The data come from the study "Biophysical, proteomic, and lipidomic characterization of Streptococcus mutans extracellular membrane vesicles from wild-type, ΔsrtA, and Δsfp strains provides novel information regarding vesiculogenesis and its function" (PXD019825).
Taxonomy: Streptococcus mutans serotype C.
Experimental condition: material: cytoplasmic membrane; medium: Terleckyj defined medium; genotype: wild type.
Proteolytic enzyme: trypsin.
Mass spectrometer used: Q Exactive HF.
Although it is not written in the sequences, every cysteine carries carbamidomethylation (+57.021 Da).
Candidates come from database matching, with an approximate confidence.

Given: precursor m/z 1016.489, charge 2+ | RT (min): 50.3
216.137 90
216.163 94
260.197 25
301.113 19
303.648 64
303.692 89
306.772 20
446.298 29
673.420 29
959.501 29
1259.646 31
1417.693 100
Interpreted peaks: 260.20 = y2+; 301.11 = b3+; 446.30 = y4+; 673.42 = y7+; 959.50 = y10+; 1259.65 = y12+; 1417.69 = y14+
Top candidate: NGEDAKGTNWGNDAGVSVLK 0.90
Molecular formula: C85H134N26O32 | Theoretical neutral mass: 2030.9657 Da | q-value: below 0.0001 | From protein: Maltose/maltodextrin ABC transporter, sugar-binding protein MalX (malX, Q8DT28) | Protein positions: 199-218 | Species: Streptococcus mutans | Observed mass: 2030.963 Da